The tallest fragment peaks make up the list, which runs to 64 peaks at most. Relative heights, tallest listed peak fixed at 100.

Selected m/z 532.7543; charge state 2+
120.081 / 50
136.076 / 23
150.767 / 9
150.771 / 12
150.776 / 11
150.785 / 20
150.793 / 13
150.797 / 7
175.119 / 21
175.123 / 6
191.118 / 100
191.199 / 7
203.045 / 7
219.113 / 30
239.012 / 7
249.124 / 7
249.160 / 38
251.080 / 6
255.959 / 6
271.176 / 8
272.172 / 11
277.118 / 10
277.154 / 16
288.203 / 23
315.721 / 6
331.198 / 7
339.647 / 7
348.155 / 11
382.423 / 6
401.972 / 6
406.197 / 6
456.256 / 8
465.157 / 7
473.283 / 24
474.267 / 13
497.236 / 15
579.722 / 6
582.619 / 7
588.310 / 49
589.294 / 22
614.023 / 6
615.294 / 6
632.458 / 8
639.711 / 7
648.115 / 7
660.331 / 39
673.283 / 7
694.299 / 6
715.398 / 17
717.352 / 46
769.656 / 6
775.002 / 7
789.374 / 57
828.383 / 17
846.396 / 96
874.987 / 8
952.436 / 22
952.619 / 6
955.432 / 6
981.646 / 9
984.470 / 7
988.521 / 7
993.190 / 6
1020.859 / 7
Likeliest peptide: AFEEDGQLR
Confidence in the match: 99%
Modifications: none
Chemical formula: C45H69N13O17
Theoretical neutral mass: 1063.4934 Da
Precursor mass error: +0.6 ppm
Intensity explained: 49%
Bond coverage: 7 of 8
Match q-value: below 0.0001
Observed mass: 1063.494 Da
Residues whose order the peaks leave open: G6-Q7
Interpreted peaks: 120.08 Imm-F | 175.12 y1 | 191.12 a2 | 219.11 b2 | 249.12 FE-CO internal | 271.18 y2-NH3 | 277.12 FE internal | 288.20 y2 | 348.16 b3 | 456.26 y4-NH3 | 473.28 y4 | 497.24 y8^2+ | 588.31 y5 | 717.35 y6 | 828.38 y7-H2O | 846.40 y7

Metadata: The origin of the sample is Chlamydomonas reinhardtii. Experimental condition: material: soluble secretome of mating gametes; extract: SDS-PAGE gel slice, tryptic digest. Digestion: trypsin. The instrument used was Orbitrap Fusion.